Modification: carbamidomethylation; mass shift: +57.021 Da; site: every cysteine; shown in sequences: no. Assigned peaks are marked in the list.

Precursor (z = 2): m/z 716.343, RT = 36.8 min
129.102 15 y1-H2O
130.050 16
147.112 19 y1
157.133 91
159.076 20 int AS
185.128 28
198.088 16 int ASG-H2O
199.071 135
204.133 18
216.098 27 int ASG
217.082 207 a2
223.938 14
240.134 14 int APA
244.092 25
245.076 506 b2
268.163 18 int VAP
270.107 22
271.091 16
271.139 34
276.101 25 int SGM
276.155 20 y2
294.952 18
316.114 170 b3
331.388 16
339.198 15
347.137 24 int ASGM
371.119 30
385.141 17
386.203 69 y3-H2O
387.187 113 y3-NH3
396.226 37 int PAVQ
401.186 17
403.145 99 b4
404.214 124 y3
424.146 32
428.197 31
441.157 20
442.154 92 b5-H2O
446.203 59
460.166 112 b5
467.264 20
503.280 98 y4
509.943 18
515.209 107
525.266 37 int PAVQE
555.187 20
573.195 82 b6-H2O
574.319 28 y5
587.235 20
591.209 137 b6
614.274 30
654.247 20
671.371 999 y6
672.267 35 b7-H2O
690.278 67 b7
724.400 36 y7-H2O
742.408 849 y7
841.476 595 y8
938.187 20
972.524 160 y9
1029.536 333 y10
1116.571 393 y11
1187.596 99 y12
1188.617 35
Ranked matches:
- N[+0.9840]EASGMVAPAVQEK, probability 99%
Modifications: deamidation on N1
Chemical formula: C59H98N16O23S
Explained intensity: 86%
Backbone bonds with an ion: 12 of 13
Protein: Protein phosphatase 1 regulatory subunit 3B (PPP1R3B, Q86XI6)
Taxon: Homo sapiens
Observed mass: 1430.671 Da
Stretches of unproven order: N1-E2

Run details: Sample source (organism): Homo sapiens. Proteolysis: trypsin. The data were collected using HCD fragmentation.